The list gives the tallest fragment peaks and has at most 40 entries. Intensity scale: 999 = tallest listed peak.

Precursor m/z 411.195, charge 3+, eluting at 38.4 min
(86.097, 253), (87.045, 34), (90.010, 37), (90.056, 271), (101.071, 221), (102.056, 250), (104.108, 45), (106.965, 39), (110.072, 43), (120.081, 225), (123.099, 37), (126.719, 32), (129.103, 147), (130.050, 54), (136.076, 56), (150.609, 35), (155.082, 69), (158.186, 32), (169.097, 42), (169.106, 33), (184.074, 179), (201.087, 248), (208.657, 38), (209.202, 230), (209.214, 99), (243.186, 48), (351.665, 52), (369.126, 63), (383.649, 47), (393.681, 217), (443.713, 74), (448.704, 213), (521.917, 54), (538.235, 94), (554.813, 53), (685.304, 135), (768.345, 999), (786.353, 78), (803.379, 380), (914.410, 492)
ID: REHDFTQVEA - 0.99
Molecular formula: C52H78N16O19 | Theoretical neutral mass: 1230.5629 Da | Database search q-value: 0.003 | From protein: NLR family CARD domain-containing protein 3 (NLRC3, Q7RTR2) | Residues: 102-111 | Organism: Homo sapiens | Observed mass: 1230.563 Da | Order not fixed by the main ion series: R1-D4, V8-E9
Peak assignments: 90.056 (y1), 101.071 (immonium Q), 102.056 (immonium E), 110.072 (immonium H), 120.081 (immonium F), 201.087 (y2-H2O), 393.681 (b6++), 448.704 (b7-H2O++), 538.235 (b4), 685.304 (b5), 768.345 (b6-H2O), 786.353 (b6), 914.410 (b7)

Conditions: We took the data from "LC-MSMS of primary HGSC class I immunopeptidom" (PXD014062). Sample organism: Homo sapiens. Sample details: material: ovarian tumor tissue; clinical group: high-grade serous ovarian carcinoma; extract: MHC class I immunoprecipitated peptides (W6/32). Digestion: none; peptides measured without protease treatment. The instrument used was Q Exactive HF.